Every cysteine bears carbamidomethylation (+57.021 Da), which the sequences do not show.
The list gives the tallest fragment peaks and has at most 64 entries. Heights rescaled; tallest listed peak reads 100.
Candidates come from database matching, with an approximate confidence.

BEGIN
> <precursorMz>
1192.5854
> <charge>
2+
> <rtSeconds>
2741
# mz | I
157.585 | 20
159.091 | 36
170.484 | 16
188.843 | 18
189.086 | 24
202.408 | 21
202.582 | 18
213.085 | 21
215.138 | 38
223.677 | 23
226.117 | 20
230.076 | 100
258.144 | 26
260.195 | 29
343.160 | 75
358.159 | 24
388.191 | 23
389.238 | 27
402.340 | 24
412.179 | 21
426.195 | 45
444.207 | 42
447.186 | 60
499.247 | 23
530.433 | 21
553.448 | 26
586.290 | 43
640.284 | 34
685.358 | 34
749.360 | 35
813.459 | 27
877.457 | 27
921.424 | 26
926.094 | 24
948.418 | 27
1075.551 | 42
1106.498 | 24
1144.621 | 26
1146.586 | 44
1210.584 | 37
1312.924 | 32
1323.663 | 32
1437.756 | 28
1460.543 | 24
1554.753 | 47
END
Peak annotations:
749.360 → y6
877.457 → y7 +K
1210.584 → y10 +AFD
1323.663 → y11 +L
230.076 → b2 +ND
343.160 → b3 +L
444.207 → b4 +T
948.418 → b8
258.144 → y2-17
586.290 → y5-64
685.358 → y6-64
813.459 → y7-64
1075.551 → y9-64
1146.586 → y10-64
426.195 → b4-18
358.159 → internal-DEL
Plausible peptides:
* NDLTFDELLLAFDKVM[Oxidation]NNQK - 90%
Mods: oxidation on M16
Calculated monoisotopic mass: 2383.1730 Da
Precursor error: -7.0 ppm
Share of listed intensity explained: 46%
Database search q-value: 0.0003
Neutral mass: 2383.156 Da
Residues whose order the peaks leave open: N1-D2, F5-L8, A11-D13, V15-K20

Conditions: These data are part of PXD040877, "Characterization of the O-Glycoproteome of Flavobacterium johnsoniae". Source species: Flavobacterium johnsoniae UW101. Experimental condition: strain: UW101; material: soluble fraction; extract: SDS-PAGE gel bands, trypsin digest. Proteolytic enzyme: trypsin. MS/MS acquired on Orbitrap Fusion Lumos.